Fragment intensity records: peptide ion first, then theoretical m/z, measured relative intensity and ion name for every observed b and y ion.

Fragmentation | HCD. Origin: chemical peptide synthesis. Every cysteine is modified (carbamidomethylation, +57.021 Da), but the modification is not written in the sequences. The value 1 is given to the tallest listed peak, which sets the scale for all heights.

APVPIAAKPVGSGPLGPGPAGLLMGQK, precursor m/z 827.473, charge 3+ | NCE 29
* 147.113 -> 0.13 y1
* 169.097 -> 1.00 b2
* 268.166 -> 0.60 b3
* 275.171 -> 0.04 y2
* 332.193 -> 0.12 y3
* 365.218 -> 0.07 b4
* 457.760 -> 0.20 y9^2
* 463.233 -> 0.16 y4
* 478.302 -> 0.06 b5
* 486.271 -> 0.04 y10^2
* 534.797 -> 0.60 y11^2
* 544.827 -> 0.10 b12^2
* 549.340 -> 0.08 b6
* 563.308 -> 0.35 y12^2
* 573.338 -> 0.13 b13^2
* 576.317 -> 0.16 y5
* 620.377 -> 0.10 b7
* 668.376 -> 0.13 y14^2
* 706.917 -> 0.08 b16^2
* 746.423 -> 0.19 y7
* 748.472 -> 0.05 b8
* 817.460 -> 0.05 y8
* 866.974 -> 0.13 y19^2
* 914.513 -> 0.31 y9
* 931.022 -> 0.05 y20^2
* 966.540 -> 0.10 y21^2
* 971.534 -> 0.22 y10
* 1002.059 -> 0.18 y22^2
* 1058.601 -> 0.09 y23^2
* 1068.587 -> 0.74 y11
* 1088.646 -> 0.21 b12
* 1107.127 -> 1.00 y24^2
* 1125.609 -> 0.42 y12
* 1145.668 -> 0.29 b13
* 1156.662 -> 0.14 y25^2
* 1238.693 -> 0.06 y13
* 1412.826 -> 0.10 b16
* 1732.941 -> 0.16 y19

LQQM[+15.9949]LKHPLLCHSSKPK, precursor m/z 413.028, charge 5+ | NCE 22
* 147.113 -> 0.05 y1
* 242.150 -> 0.20 b2
* 244.166 -> 0.04 y2
* 273.666 -> 0.08 y5^2
* 369.211 -> 0.07 b9^3
* 389.550 -> 1.00 y10^3
* 448.245 -> 0.17 b7^2
* 459.293 -> 0.10 y4
* 478.753 -> 0.36 y8^2
* 535.295 -> 0.06 y9^2
* 546.325 -> 0.14 y5
* 564.641 -> 0.06 y14^3
* 583.821 -> 0.15 y10^2
* 607.327 -> 0.08 y15^3

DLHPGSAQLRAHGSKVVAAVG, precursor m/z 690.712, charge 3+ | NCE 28
* 175.108 -> 0.07 y2
* 229.118 -> 0.04 b2
* 366.177 -> 0.87 b3
* 778.408 -> 0.06 b15^2
* 804.452 -> 0.06 y17^2
* 827.942 -> 0.10 b16^2
* 852.979 -> 1.00 y18^2
* 877.476 -> 0.12 b17^2
* 912.995 -> 0.09 b18^2
* 921.508 -> 0.03 y19^2
* 948.514 -> 0.06 b19^2

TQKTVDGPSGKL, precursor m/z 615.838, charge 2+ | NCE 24
* 230.114 -> 0.77 b2
* 260.197 -> 0.05 y2
* 317.218 -> 0.08 y3
* 358.208 -> 0.16 b3
* 404.250 -> 0.02 y4
* 457.733 -> 0.01 b9^2
* 459.256 -> 0.14 b4
* 501.285 -> 0.44 y10^2
* 550.291 -> 0.59 b11^2
* 558.325 -> 1.00 y6
* 565.314 -> 0.08 y11^2
* 673.352 -> 0.98 y7
* 730.373 -> 0.03 b7
* 772.420 -> 0.17 y8
* 873.468 -> 0.53 y9
* 914.458 -> 0.07 b9
* 971.479 -> 0.10 b10
* 1001.563 -> 0.57 y10

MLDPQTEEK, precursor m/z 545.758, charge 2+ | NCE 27
* 147.113 -> 0.02 y1
* 245.132 -> 0.33 b2
* 276.155 -> 0.04 y2
* 360.159 -> 0.28 b3
* 366.182 -> 0.15 y6^2
* 405.198 -> 0.02 y3
* 423.696 -> 0.07 y7^2
* 457.212 -> 0.01 b4
* 480.238 -> 0.01 y8^2
* 506.246 -> 0.06 y4
* 634.304 -> 0.03 y5
* 731.357 -> 1.00 y6
* 846.384 -> 0.93 y7
* 944.403 -> 0.01 b8
* 959.468 -> 0.24 y8

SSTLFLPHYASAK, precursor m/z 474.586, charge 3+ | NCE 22
* 147.113 -> 0.04 y1
* 175.071 -> 0.34 b2
* 276.119 -> 0.06 b3
* 338.674 -> 0.03 y6^2
* 387.201 -> 0.38 y7^2
* 389.203 -> 0.03 b4
* 443.743 -> 0.17 y8^2
* 517.277 -> 1.00 y9^2
* 573.819 -> 0.74 y10^2
* 624.343 -> 0.89 y11^2
* 649.356 -> 0.05 b6
* 667.859 -> 0.14 y12^2
* 773.394 -> 0.41 y7
* 886.478 -> 0.08 y8
* 1033.547 -> 0.10 y9

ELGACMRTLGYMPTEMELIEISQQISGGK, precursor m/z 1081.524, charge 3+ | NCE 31
* 147.113 -> 0.06 y1
* 204.134 -> 0.12 y2
* 243.134 -> 0.11 b2
* 261.156 -> 0.31 y3
* 300.155 -> 0.05 b3
* 348.188 -> 0.66 y4
* 461.272 -> 0.26 y5
* 589.330 -> 0.20 y6
* 626.794 -> 0.06 b11^2
* 717.389 -> 0.22 y7
* 804.421 -> 0.71 y8
* 818.365 -> 0.10 b7
* 855.886 -> 0.13 b15^2
* 917.505 -> 0.52 y9
* 921.406 -> 0.07 b16^2
* 985.928 -> 0.05 b17^2
* 1032.496 -> 0.17 b9
* 1042.470 -> 0.08 b18^2
* 1046.548 -> 0.76 y10
* 1089.518 -> 0.14 b10
* 1159.632 -> 0.48 y11
* 1252.581 -> 0.39 b11
* 1272.716 -> 0.20 y12
* 1383.622 -> 1.00 b12
* 1401.758 -> 0.13 y13
* 1500.719 -> 0.04 y27^2
* 1532.799 -> 0.08 y14
* 1710.765 -> 0.07 b15

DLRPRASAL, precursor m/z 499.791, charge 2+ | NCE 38
* 132.102 -> 0.12 y1
* 203.139 -> 0.06 y2
* 229.118 -> 0.04 b2
* 290.171 -> 0.01 y3
* 307.685 -> 0.01 y6^2
* 319.690 -> 0.05 b5^2
* 355.209 -> 0.01 b6^2
* 361.208 -> 0.01 y4
* 385.219 -> 0.07 b3
* 385.735 -> 0.49 y7^2
* 398.725 -> 0.02 b7^2
* 434.243 -> 0.02 b8^2
* 442.277 -> 1.00 y8^2
* 482.272 -> 0.01 b4
* 517.309 -> 0.01 y5
* 614.362 -> 0.37 y6
* 638.373 -> 0.01 b5
* 709.410 -> 0.01 b6
* 770.463 -> 0.01 y7

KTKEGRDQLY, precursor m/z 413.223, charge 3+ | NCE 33
* 182.081 -> 1.00 y1
* 230.150 -> 0.11 b2
* 295.165 -> 0.06 y2
* 408.222 -> 0.38 b7^2
* 472.251 -> 0.70 b8^2
* 528.793 -> 0.17 b9^2
* 555.283 -> 0.02 y9^2
* 751.373 -> 0.03 y6
* 880.416 -> 0.04 y7
* 943.496 -> 0.09 b8

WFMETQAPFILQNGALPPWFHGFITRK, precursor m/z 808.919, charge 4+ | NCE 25
* 147.113 -> 0.02 y1
* 334.155 -> 0.10 b2
* 462.587 -> 0.02 y11^3
* 465.195 -> 0.03 b3
* 594.238 -> 0.05 b4
* 623.669 -> 0.03 y16^3
* 644.851 -> 0.05 y10^2
* 661.363 -> 0.02 y17^3
* 693.378 -> 1.00 y11^2
* 721.436 -> 0.03 y6
* 749.919 -> 0.17 y12^2
* 780.432 -> 0.15 y20^3
* 785.438 -> 0.08 y13^2
* 813.949 -> 0.34 y14^2
* 823.344 -> 0.05 b6
* 858.494 -> 0.05 y7
* 870.970 -> 0.37 y15^2
* 894.381 -> 0.18 b7
* 935.000 -> 0.18 y16^2
* 991.542 -> 0.09 y17^2
* 1138.503 -> 0.13 b9
* 1170.144 -> 0.04 y20^2
* 1251.587 -> 0.10 b10
* 1288.695 -> 0.03 y10
* 1364.671 -> 0.02 b11
* 1385.748 -> 0.12 y11

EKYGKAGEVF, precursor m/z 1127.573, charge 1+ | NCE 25
* 258.145 -> 0.02 b2
* 421.208 -> 0.08 b3
* 606.325 -> 0.29 b5
* 650.351 -> 0.11 y6
* 677.362 -> 0.27 b6
* 707.372 -> 0.25 y7
* 734.383 -> 0.12 b7
* 863.426 -> 0.50 b8
* 870.436 -> 0.24 y8
* 962.494 -> 1.00 b9
* 998.531 -> 0.08 y9

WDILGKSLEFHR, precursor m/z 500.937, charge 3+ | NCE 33
* 156.593 -> 0.02 y2^2
* 175.119 -> 0.46 y1
* 230.127 -> 0.11 y3^2
* 294.648 -> 0.02 y4^2
* 302.114 -> 0.47 b2
* 312.178 -> 0.21 y2
* 351.190 -> 0.03 y5^2
* 394.706 -> 0.07 y6^2
* 415.198 -> 0.11 b3
* 458.754 -> 0.20 y7^2
* 459.246 -> 0.67 y3
* 487.264 -> 0.61 y8^2
* 528.282 -> 0.02 b4
* 543.806 -> 0.80 y9^2
* 585.303 -> 0.02 b5
* 588.289 -> 0.71 y4
* 600.348 -> 0.45 y10^2
* 657.862 -> 0.67 y11^2
* 701.373 -> 0.39 y5
* 788.405 -> 1.00 y6
* 800.430 -> 0.03 b7
* 916.500 -> 0.10 y7
* 973.521 -> 0.44 y8
* 1086.605 -> 0.10 y9

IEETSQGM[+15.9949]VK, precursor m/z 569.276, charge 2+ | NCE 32
* 147.113 -> 0.07 y1
* 243.134 -> 1.00 b2
* 246.181 -> 0.06 y2
* 372.177 -> 0.10 b3
* 450.238 -> 0.32 y4
* 578.297 -> 0.26 y5
* 665.329 -> 0.34 y6
* 766.376 -> 0.54 y7
* 895.419 -> 1.00 y8
* 1024.462 -> 0.46 y9

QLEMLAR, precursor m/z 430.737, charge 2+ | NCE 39
* 175.119 -> 1.00 y1
* 242.150 -> 0.03 b2
* 246.156 -> 0.27 y2
* 359.240 -> 0.24 y3
* 490.281 -> 0.36 y4
* 619.323 -> 0.40 y5
* 732.407 -> 0.04 y6